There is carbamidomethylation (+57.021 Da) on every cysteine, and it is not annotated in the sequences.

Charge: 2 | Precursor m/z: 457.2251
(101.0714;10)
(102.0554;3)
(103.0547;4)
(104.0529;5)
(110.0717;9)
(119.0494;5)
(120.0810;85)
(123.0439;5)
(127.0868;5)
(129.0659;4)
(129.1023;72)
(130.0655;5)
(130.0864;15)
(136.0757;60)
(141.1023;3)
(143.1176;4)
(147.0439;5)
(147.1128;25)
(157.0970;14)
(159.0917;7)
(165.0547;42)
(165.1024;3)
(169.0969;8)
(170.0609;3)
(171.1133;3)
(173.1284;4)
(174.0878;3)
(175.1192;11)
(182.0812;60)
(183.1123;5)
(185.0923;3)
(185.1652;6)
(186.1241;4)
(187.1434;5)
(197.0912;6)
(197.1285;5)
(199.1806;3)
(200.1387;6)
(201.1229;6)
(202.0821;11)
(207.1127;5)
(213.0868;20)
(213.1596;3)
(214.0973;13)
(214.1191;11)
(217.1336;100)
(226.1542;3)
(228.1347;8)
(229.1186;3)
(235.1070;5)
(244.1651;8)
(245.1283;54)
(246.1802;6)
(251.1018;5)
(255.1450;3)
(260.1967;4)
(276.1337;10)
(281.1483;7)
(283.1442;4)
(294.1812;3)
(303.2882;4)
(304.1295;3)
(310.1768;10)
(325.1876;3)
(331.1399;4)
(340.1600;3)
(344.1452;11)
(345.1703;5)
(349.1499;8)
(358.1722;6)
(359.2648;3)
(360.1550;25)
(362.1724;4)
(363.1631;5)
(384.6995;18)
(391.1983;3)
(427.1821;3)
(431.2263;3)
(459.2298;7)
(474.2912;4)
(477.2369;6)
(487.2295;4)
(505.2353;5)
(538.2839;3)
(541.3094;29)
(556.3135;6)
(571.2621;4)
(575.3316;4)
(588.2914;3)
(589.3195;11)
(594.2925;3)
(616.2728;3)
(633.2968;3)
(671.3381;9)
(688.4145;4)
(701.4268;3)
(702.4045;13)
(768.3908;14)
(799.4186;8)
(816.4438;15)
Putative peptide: GVNSFQVY
How sure: 65%
Alternatives: something unlisted (prob. 35%)
Neutral mass: 912.436 Da
Ion assignments:
| m/z | ion |
|---|---|
| 101.0714 | imm. Q |
| 120.0810 | imm. F |
| 129.1023 | a2 |
| 136.0757 | imm. Y |
| 157.0970 | b2 |
| 182.0812 | y1 |
| 281.1483 | y2 |
| 331.1399 | internal NSF-H2O |
| 340.1600 | b4-H2O |
| 349.1499 | internal NSF |
| 358.1722 | b4 |
| 363.1631 | internal SFQ |
| 391.1983 | y3-H2O |
| 487.2295 | b5-H2O |
| 505.2353 | b5 |
| 616.2728 | b6-NH3 |
| 633.2968 | b6 |

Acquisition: Taxonomy: Homo sapiens. The sample: material: brain tissue; clinical group: idiopathic Parkinson's disease. The peptides come from proteins digested with trypsin. Fragmentation by HCD; spectra measured on Q Exactive HF.